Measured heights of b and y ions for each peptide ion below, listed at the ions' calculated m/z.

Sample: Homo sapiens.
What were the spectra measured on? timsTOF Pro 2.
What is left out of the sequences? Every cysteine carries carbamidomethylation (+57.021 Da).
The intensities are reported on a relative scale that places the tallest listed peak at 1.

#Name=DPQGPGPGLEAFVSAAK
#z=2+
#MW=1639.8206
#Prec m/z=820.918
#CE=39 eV
mz	I(rel)	ion
1300.69	0.09	y14
1243.67	0.20	y13
1089.59	0.16	y11
1019.48	0.20	b11
992.54	0.18	y10
948.44	0.16	b10
822.44	0.35	y8
819.40	0.52	b9
706.32	0.22	b8
693.39	0.23	y7
649.29	0.41	b7
622.36	0.27	y6
552.24	1.00	b6
495.22	0.32	b5
475.29	0.27	y5
398.17	0.56	b4
376.22	0.37	y4
341.15	0.39	b3
289.19	0.27	y3
218.15	0.14	y2

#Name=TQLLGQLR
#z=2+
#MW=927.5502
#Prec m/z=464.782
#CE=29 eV
mz	I(rel)	ion
699.45	1.00	y6
586.37	0.56	y5
473.28	0.60	y4
416.26	0.36	y3
343.20	0.42	b3
230.11	0.50	b2

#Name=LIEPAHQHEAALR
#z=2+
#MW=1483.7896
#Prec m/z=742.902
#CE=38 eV
mz	I(rel)	ion
1371.71	0.84	y12
1129.59	0.75	y10
824.44	0.19	y7
696.38	0.44	y6
661.37	0.39	b6
559.32	0.67	y5
524.31	1.00	b5
430.28	0.96	y4
359.24	0.96	y3

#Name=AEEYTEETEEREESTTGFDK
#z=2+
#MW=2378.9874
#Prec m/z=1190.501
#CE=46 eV
mz	I(rel)	ion
884.40	1.00	y8
755.36	0.77	y7
668.33	0.56	y6
466.23	1.00	y4
409.21	0.19	y3

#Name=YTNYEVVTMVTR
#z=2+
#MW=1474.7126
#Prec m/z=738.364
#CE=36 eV
mz	I(rel)	ion
934.50	0.50	y8
805.46	0.27	y7
706.39	0.60	y6
607.32	0.37	y5
379.16	1.00	b3
265.12	0.58	b2

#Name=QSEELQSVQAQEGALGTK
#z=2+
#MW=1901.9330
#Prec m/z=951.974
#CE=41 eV
mz	I(rel)	ion
1429.76	0.36	y14
1188.62	0.32	y12
1101.59	0.36	y11
1029.48	0.30	b9
1002.52	0.35	y10
874.46	0.32	y9
803.43	0.36	y8
802.36	0.17	b7
715.33	0.45	b6
675.37	0.21	y7
587.27	1.00	b5
546.32	0.32	y6
474.18	0.45	b4
418.27	0.61	y4
305.18	0.53	y3

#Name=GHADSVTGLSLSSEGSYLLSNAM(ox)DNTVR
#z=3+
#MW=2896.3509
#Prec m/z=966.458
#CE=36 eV
mz	I(rel)	ion
1249.62	0.61	y11
1038.50	0.59	b21^2+
1023.45	0.33	y9
937.96	0.17	b19^2+
936.42	0.61	y8
925.44	0.89	b10
881.42	0.38	b18^2+
822.38	0.39	y7
751.34	0.19	y6
743.34	0.70	b16^2+
568.77	1.00	y10^2+
567.25	0.58	b6
512.23	0.73	y9^2+

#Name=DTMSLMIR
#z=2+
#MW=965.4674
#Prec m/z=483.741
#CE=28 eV
mz	I(rel)	ion
750.40	0.84	y6
679.28	0.35	b6
619.36	1.00	y5
532.33	0.90	y4
419.24	0.46	y3

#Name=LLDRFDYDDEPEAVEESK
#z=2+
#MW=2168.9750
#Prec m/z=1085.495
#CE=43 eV
mz	I(rel)	ion
1153.52	0.97	b9
1038.49	0.17	b8
1017.47	0.62	y9
888.43	0.74	y8
760.40	0.55	b6
662.34	0.80	y6
591.30	1.00	y5
492.23	0.71	y4

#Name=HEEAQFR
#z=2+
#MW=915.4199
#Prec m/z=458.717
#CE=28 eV
mz	I(rel)	ion
779.37	1.00	y6
650.33	0.95	y5
595.25	0.20	b5
521.28	0.73	y4
467.19	0.22	b4
450.25	0.32	y3
396.15	0.07	b3
322.19	0.37	y2
267.11	0.14	b2

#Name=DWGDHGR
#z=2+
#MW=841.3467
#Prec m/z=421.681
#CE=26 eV
mz	I(rel)	ion
727.33	0.05	y6
541.25	1.00	y5
484.23	0.10	y4
369.20	0.20	y3
359.14	0.05	b3
302.11	0.02	b2
232.14	0.03	y2